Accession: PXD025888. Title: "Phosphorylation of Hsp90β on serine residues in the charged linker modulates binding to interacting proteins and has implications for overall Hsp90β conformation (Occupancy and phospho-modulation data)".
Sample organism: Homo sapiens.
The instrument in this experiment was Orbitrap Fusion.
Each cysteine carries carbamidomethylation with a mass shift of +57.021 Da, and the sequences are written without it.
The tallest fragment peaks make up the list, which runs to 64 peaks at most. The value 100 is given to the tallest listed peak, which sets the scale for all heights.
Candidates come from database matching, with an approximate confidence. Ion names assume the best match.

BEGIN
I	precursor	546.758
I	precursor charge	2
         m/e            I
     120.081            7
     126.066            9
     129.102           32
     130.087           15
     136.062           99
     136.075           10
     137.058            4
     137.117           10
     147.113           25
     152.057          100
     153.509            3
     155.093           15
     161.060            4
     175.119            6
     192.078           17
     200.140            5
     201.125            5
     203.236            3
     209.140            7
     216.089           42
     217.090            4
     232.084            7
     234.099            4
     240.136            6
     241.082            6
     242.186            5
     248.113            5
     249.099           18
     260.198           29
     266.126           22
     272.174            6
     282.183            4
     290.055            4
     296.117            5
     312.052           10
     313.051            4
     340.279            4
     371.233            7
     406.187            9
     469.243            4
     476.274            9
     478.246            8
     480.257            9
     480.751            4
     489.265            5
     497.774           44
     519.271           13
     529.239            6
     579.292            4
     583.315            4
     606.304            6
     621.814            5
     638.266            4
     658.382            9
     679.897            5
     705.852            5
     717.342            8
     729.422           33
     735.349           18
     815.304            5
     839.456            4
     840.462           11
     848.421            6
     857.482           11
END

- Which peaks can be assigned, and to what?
  147.113 = y1; 260.198 = y2; 476.274 = y4; 266.126 = b2; 129.102 = y1-H2O; 130.087 = y1-NH3; 242.186 = y2-H2O; 371.233 = y3-H2O; 658.382 = y6-H3PO4; 729.422 = y7-H3PO4; 857.482 = y8-H3PO4; 248.113 = b2-H2O; 249.099 = b2-NH3; 406.187 = b4-H3PO4; 519.271 = b5-H3PO4; 606.304 = b6-H3PO4; 735.349 = b7-H3PO4; 497.774 = p-H3PO4^2

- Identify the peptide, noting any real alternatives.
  {"HQAS(ph)ISELK": "98%"}

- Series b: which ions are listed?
  b2.

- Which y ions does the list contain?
  y1, y2 and y4.

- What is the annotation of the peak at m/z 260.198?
  The signal at m/z 260.198 corresponds to y2, namely the last 2 residues (LK), charge 1+.

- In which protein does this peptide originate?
  Band 4.1-like protein 2 (EPB41L2, O43491), residues 644 to 652.